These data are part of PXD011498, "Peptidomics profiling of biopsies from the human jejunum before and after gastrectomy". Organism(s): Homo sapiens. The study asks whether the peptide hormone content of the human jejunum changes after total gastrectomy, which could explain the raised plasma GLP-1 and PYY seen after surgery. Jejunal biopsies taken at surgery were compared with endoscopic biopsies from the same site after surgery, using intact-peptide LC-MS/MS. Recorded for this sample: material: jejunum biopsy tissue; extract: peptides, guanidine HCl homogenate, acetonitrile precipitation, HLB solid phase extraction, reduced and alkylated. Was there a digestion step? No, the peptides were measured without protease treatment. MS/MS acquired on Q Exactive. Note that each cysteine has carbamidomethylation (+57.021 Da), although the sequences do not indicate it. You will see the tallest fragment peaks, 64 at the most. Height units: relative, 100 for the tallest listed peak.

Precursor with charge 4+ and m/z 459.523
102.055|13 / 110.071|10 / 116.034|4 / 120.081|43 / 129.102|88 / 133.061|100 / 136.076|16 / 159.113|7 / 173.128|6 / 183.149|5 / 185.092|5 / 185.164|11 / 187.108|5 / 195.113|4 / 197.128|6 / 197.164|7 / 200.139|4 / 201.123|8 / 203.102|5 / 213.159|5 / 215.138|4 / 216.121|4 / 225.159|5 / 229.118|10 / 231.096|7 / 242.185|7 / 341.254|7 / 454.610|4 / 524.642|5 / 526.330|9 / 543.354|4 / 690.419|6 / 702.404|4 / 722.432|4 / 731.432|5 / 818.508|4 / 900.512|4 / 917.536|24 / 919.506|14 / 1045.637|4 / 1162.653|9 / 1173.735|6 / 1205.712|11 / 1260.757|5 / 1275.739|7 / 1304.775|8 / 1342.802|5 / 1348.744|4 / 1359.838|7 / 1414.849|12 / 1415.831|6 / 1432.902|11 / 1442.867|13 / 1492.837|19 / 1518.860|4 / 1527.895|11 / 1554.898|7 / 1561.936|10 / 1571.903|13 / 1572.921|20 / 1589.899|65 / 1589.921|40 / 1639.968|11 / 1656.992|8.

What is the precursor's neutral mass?
Take the m/z, subtract 1.00728, multiply what remains by 4, and you get 1834.063 Da.

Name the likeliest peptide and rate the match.
KLVTTFKNIKSVTELN
How sure: 0.99

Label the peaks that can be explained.
133.061 [y1 +N], 242.185 [b2 +KL], 341.254 [b3 +V], 543.354 [b5 +TT], 690.419 [b6 +F], 818.508 [b7 +K], 1045.637 [b9 +NI], 1173.735 [b10 +K], 1260.757 [b11 +S], 1359.838 [b12 +V], 1589.921 [b14 +TE], 116.034 [y1-NH3], 229.118 [y2-NH3], 225.159 [b2-NH3], 526.330 [b5-NH3], 1342.802 [b12-NH3], 1442.867 [b13-H2O], 722.432 [b13-NH3 2+], 1571.903 [b14-H2O], 1561.936 [a14], 102.055 [imm(E)], 120.081 [imm(F)]

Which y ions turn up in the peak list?
y1.

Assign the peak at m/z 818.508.
It is b7 at m/z 818.508: the first 7 residues (KLVTTFK), charge 1+.

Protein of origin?
Fatty acid-binding protein, liver (FABP1, P07148), residues 90 to 105.

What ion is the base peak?
The ion y1 gives the peak at m/z 133.061; it corresponds to the last residue (N), charge 1+.